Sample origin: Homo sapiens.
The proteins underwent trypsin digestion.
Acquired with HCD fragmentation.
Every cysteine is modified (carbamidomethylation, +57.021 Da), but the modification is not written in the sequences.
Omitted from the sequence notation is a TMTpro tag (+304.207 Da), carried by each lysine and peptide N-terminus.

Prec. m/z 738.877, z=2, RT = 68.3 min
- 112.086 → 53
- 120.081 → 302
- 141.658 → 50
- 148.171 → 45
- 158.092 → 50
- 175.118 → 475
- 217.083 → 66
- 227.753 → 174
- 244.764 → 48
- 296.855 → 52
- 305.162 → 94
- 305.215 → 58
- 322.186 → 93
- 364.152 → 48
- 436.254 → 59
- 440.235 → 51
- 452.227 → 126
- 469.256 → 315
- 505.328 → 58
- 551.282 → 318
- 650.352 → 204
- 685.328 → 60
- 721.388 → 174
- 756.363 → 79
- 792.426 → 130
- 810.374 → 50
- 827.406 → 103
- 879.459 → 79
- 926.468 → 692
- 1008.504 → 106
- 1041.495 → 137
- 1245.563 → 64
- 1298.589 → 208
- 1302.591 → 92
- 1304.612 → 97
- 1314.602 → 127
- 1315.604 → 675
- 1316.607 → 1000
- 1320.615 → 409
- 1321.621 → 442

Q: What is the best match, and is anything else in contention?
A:
1. MDVAASEFFR, probability 99%

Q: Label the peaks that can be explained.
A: y1 +R at 175.118, y2 +F at 322.186, y3 +F at 469.256, y5 +SE at 685.328, y6 +A at 756.363, y7 +A at 827.406, y8 +V at 926.468, y9 +D at 1041.495, b1 +M at 436.254, b2 +D at 551.282, b3 +V at 650.352, b4 +A at 721.388, b5 +A at 792.426, b6 +S at 879.459, b7 +E at 1008.504, y1-NH3 at 158.092, y2-NH3 at 305.162, y3-NH3 at 452.227, y7-NH3 at 810.374, internal-SE at 217.083, internal-SEF at 364.152, imm R-NH3 at 112.086, imm F at 120.081, whole tag at 305.215

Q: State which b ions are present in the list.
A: b1, b2, b3, b4, b5, b6 and b7.

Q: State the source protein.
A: Alpha-enolase (ENO1, P06733), residues 244 to 253.

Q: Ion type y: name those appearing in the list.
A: y1, y2, y3, y5, y6, y7, y8 and y9.